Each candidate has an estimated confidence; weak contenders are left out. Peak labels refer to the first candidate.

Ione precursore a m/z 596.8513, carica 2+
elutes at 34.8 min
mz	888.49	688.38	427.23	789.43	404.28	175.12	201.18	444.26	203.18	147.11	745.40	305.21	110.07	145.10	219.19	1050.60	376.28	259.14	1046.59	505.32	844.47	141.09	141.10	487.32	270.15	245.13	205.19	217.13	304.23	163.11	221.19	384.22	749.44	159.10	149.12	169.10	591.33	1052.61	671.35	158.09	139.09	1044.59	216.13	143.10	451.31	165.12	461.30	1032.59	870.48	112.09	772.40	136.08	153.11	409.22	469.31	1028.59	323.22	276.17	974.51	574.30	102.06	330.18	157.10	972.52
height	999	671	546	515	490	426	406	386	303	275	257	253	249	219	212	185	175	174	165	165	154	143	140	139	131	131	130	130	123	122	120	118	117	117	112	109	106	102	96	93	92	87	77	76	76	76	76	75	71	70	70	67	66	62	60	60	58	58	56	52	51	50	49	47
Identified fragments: R-17 immonium 112.09, y1-17 158.09, y1 175.12, y2-17 259.14, internal PAT 270.15, y2 276.17, y3-17 330.18, a1 376.28, b1 404.28, y4-17 427.23, y4 444.26, b2-18 487.32, b2 505.32, y5-17 574.30, y5 591.33, y6-17 671.35, y6 688.38, y7-17 772.40, y7 789.43
Potential peptides:
1. [+304.2054]-VTPFPATR 99%
Modifications: an iTRAQ 8-plex tag on the N-terminus | Theoretical neutral mass: 1191.6919 Da | Intensity explained: 40% | Order not shown by the fragments: P5-A6

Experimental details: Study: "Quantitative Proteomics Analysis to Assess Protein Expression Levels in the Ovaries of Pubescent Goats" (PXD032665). The sample is from Capra hircus. Digestion of the proteins employed trypsin. The mass spectrometer was Q Exactive HF.